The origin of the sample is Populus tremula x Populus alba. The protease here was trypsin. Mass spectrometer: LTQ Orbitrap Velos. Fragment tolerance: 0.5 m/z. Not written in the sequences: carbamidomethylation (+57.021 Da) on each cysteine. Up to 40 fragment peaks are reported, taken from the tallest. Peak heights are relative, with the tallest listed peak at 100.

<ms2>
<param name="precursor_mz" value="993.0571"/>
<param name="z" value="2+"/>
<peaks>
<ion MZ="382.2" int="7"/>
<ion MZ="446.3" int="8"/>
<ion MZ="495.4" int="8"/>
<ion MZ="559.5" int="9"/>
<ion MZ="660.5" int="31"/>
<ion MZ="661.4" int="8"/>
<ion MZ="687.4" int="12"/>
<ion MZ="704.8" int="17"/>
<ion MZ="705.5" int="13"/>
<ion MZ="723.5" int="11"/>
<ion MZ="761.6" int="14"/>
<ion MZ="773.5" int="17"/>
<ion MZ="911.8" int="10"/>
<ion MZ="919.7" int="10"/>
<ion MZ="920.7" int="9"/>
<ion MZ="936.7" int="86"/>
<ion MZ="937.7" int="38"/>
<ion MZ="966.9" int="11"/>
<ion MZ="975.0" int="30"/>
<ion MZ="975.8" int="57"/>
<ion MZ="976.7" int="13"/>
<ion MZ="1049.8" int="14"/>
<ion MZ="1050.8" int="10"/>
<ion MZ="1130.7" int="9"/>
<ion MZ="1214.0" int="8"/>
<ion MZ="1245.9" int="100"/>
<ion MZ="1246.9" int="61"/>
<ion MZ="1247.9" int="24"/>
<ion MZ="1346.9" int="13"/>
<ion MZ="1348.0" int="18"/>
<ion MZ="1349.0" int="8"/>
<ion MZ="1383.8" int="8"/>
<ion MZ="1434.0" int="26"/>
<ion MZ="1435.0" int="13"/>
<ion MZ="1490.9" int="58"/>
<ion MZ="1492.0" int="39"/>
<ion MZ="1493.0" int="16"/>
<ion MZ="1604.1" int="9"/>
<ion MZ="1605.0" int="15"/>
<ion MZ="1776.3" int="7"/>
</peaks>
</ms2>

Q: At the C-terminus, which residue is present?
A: Lysine (K)

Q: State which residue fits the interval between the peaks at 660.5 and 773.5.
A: The gap comes to 113.0. The residue that fits is leucine or isoleucine (L/I), residue mass 113.1.

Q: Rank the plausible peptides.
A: LPGNLGSTPVLYLTLANNK
Certainty: 99%

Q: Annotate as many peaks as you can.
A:
- 382.2: b4+
- 446.3: y4+
- 495.4: b5+
- 559.5: y5+
- 660.5: y6+
- 661.4: y6+ isotope
- 723.5: b8-NH3+
- 773.5: y7+
- 919.7: b10-NH3+ or y8-NH3+
- 936.7: y8+ or b10+
- 1049.8: y9+ or b11+
- 1245.9: y11+
- 1246.9: y11+ isotope
- 1346.9: y12+
- 1434.0: y13+
- 1435.0: y13+ isotope
- 1490.9: y14+
- 1492.0: y14+ isotope
- 1604.1: y15+

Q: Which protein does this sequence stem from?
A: Uncharacterized protein (POPTR_009G098601v4, A0A2K1Z5J9, Populus trichocarpa), residues 311 to 329 (shared; other genes: 1).

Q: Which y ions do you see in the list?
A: y4, y5, y6, y7, y11, y12, y13, y14 and y15.

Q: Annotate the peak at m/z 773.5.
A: Peak m/z 773.5 -> y7+: the last 7 residues (LTLANNK), charge 1+.

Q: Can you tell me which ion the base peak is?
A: The m/z 1245.9 peak is y11+, meaning the last 11 residues (PVLYLTLANNK), charge 1+.